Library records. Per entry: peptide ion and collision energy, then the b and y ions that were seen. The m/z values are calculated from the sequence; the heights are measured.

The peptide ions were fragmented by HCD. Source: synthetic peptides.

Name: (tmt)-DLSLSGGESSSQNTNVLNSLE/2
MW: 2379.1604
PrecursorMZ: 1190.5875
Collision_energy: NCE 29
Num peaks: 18
148.060 18 y1
261.145 42 y2
345.197 42 b1
458.281 24 b2
545.313 42 b3
575.304 39 y5
658.397 68 b4
745.429 79 b5
859.472 26 b7
988.515 100 b8
1075.547 68 b9
1162.579 68 b10
1249.611 34 b11
1377.670 55 b12
1491.712 32 b13
1592.760 26 b14
1706.803 26 b15
1805.871 68 b16

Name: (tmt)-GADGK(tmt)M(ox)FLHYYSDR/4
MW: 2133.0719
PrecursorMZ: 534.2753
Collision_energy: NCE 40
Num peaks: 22
120.081 38 imm(F)
175.119 64 y1
287.192 3 b1
290.146 4 y2
358.229 6 b2
377.178 15 y3
420.685 19 y6 2+
444.271 89 b5 2+
473.256 35 b3
477.227 1 y7 2+
477.932 1 b9 3+
517.789 39 b6 2+
530.277 5 b4
540.241 61 y4
591.323 24 b7 2+
616.636 1 y13 3+
647.865 12 b8 2+
703.305 100 y5
716.395 2 b9 2+
840.363 41 y6
953.448 6 y7
1100.516 3 y8

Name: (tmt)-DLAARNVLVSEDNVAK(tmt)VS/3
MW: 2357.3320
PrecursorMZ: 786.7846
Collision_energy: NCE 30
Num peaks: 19
345.197 18 b1
378.732 9 b5 2+
435.753 9 b6 2+
485.288 9 b7 2+
541.830 27 b8 2+
562.376 18 y3
591.364 36 b9 2+
633.413 45 y4
634.880 9 b10 2+
699.401 27 b11 2+
732.482 9 y5
756.915 100 b12 2+
813.936 36 b13 2+
846.525 36 y6
863.470 27 b14 2+
898.989 9 b15 2+
961.552 9 y7
1007.578 9 y17 2+
1177.626 9 y9

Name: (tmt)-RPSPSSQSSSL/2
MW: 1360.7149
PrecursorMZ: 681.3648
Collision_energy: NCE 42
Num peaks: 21
132.102 37 y1
219.134 73 y2
306.166 6 y3
377.724 15 b5 2+
386.271 51 b1
393.198 2 y4
421.240 30 b6 2+
483.324 2 b2
485.269 100 b7 2+
528.785 88 b8 2+
570.356 7 b3
572.301 40 b9 2+
615.817 18 b10 2+
754.441 10 b5
792.373 5 y8
841.473 25 b6
879.405 2 y9
969.531 20 b7
976.458 5 y10
1056.564 9 b8
1143.596 5 b9

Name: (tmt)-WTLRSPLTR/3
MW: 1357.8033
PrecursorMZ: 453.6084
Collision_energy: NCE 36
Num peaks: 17
175.119 100 y1
243.655 27 y4 2+
276.167 15 y2
287.171 3 y5 2+
389.251 23 y3
393.745 56 b4 2+
416.250 27 b1
421.764 10 y7 2+
437.261 28 b5 2+
472.288 21 y8 2+
485.787 9 b6 2+
486.303 83 y4
517.297 74 b2
542.329 37 b7 2+
573.336 73 y5
592.853 29 b8 2+
630.381 27 b3

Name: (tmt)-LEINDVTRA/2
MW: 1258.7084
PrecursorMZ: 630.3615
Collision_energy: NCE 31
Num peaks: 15
246.156 1 y2
343.254 12 b1
347.204 3 y3
446.272 61 y4
472.297 26 b2
561.299 3 y5
585.381 11 b3
585.838 24 b8 2+
675.342 7 y6
699.424 11 b4
788.426 18 y7
814.451 100 b5
913.519 21 b6
917.469 24 y8
1014.567 8 b7

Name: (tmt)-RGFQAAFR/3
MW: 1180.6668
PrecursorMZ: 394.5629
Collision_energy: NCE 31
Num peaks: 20
175.119 38 y1
193.639 8 b1 2+
197.116 3 y3 2+
222.150 6 b2 2+
232.634 2 y4 2+
295.684 4 b3 2+
322.187 17 y2
359.714 19 b4 2+
393.224 35 y3
395.232 100 b5 2+
430.751 54 b6 2+
464.262 55 y4
504.285 20 b7 2+
590.361 18 b3
592.320 12 y5
718.420 2 b4
739.389 4 y6
789.457 4 b5
796.410 9 y7
860.494 9 b6

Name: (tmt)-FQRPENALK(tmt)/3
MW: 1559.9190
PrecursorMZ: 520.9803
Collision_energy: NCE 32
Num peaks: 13
331.203 49 b3 2+
376.276 100 y1
377.239 23 b1
444.250 40 b5 2+
450.771 11 y6 2+
489.360 63 y2
505.297 20 b2
536.790 20 b7 2+
560.397 40 y3
592.851 14 y8 2+
593.333 29 b8 2+
674.440 34 y4
900.535 29 y6

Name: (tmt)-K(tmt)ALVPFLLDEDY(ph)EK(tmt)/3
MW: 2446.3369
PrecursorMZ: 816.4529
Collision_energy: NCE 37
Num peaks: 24
294.218 4 b1 2+
329.736 17 b2 2+
376.276 60 y1
386.278 82 b3 2+
435.812 100 b4 2+
484.339 17 b5 2+
505.318 17 y2
557.873 66 b6 2+
587.428 6 b1
614.415 37 b7 2+
658.465 11 b2
670.957 5 b8 2+
728.471 11 b9 2+
748.348 21 y3
771.549 27 b3
850.505 5 b11 2+
863.375 20 y4
870.618 40 b4
992.418 5 y5
1107.444 29 y6
1114.739 6 b6
1220.529 12 y7
1333.613 5 y8
1577.734 4 y10

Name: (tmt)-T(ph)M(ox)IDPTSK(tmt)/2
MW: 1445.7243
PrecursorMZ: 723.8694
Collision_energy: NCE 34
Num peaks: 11
376.276 10 y1
411.184 16 b1
463.308 8 y2
558.220 3 b2
564.355 2 y3
661.408 100 y4
671.304 4 b3
776.435 11 y5
786.331 15 b4
889.519 4 y6
1036.555 4 y7

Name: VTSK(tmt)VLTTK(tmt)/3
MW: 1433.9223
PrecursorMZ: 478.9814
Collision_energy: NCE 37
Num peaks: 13
201.123 17 b2
323.210 6 b4 2+
376.276 46 y1
477.323 34 y2
479.810 10 b7 2+
574.394 8 y6 2+
578.371 100 y3
617.910 24 y7 2+
645.413 31 b4
668.434 8 y8 2+
691.455 36 y4
744.482 9 b5
790.524 9 y5

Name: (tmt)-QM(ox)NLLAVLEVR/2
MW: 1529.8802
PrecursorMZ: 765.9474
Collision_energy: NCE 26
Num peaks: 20
175.119 27 y1
274.187 100 y2
358.229 18 b1
403.230 3 y3
505.264 3 b2
516.314 6 y4
615.382 5 y5
619.307 4 b3
686.420 8 y6
732.391 10 b4
799.504 9 y7
845.475 10 b5
912.588 4 y8
916.512 12 b6
1015.581 19 b7
1026.631 5 y9
1128.665 8 b8
1173.666 10 y10
1257.707 56 b9
1356.776 13 b10

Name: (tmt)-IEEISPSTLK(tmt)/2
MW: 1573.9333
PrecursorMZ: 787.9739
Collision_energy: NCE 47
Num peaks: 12
343.254 79 b1
376.276 66 y1
472.297 97 b2
489.360 20 y2
590.407 11 y3
601.339 100 b3
677.440 6 y4
714.424 17 b4
774.492 17 y5
801.456 12 b5
861.524 7 y6
985.540 2 b7